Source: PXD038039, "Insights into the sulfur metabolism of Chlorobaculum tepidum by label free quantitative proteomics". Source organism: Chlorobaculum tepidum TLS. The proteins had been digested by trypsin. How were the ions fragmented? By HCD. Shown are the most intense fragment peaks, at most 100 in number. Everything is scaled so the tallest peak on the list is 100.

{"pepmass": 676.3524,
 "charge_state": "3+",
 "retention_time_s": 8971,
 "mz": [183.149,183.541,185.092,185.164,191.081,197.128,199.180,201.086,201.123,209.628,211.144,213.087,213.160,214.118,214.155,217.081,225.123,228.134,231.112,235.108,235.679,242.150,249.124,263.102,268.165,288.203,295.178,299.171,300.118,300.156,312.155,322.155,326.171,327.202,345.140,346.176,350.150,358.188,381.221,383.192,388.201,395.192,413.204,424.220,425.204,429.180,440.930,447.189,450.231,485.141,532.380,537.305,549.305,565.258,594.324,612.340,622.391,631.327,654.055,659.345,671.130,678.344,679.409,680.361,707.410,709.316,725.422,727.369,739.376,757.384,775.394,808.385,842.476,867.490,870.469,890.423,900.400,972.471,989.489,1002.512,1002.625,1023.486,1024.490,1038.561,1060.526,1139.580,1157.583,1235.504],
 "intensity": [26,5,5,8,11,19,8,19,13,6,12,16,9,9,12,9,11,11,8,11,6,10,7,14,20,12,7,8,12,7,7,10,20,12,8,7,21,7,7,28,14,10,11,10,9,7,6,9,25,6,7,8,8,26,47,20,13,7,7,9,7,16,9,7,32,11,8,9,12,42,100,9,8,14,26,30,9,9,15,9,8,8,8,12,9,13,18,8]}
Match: unknown